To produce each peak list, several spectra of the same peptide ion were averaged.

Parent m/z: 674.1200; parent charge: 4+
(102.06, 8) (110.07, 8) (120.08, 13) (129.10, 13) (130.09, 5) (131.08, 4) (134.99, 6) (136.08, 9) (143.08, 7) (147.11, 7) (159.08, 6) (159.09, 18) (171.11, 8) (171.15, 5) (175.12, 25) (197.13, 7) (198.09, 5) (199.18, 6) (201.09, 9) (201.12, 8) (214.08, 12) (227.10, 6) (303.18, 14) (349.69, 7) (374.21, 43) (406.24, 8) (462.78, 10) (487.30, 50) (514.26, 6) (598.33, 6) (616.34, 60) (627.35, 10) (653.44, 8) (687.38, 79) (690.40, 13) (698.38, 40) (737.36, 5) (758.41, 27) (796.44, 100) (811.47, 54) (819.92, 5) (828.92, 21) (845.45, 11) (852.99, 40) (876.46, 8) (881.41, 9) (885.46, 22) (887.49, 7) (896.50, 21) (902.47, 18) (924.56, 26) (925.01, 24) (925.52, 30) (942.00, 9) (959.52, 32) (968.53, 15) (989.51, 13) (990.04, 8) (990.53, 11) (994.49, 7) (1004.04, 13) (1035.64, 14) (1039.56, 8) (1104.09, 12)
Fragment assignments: y1 = 175.12; y2 = 303.18; y3 = 374.21; y4 = 487.30; y5 = 616.34; y6 = 687.38; y7 = 758.41; y8 = 845.45; y9 = 902.47; y10 = 989.51; y16²⁺ = 828.92; y17²⁺ = 885.46; y18²⁺ = 942.00; b4 = 514.26; b5 = 627.35; b6 = 698.38; b6²⁺ = 349.69; b7 = 811.47; b7²⁺ = 406.24; b8 = 924.56; b8²⁺ = 462.78; b12²⁺ = 690.40; b14²⁺ = 796.44; b15²⁺ = 852.99; b16²⁺ = 896.50; b17²⁺ = 925.01; b18²⁺ = 968.53; b19²⁺ = 1004.04; b20²⁺ = 1039.56; b21²⁺ = 1104.09; y5-H2O = 598.33; y16-H2O²⁺ = 819.92; y17-H2O²⁺ = 876.46; b16-H2O²⁺ = 887.49; b18-H2O²⁺ = 959.52; internal SA-CO = 131.08; internal AA = 143.08; internal SA = 159.08; internal LG = 171.11; internal AE = 201.09; internal IS = 201.12; internal EP = 227.10; immonium E = 102.06; b17²⁺ isotope = 925.52
Ranking: {"RLDELALILGREPDISGSAAEIAQR": "firm"}
Modifications: none; Elemental formula: C115H197N35O39; Theoretical neutral mass: 2692.4508 Da; Matched intensity: 85%; Stretches of unproven order: R1-E4, G10-E12, P13-D14

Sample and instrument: Organism: Escherichia coli. Ions fragmented via HCD.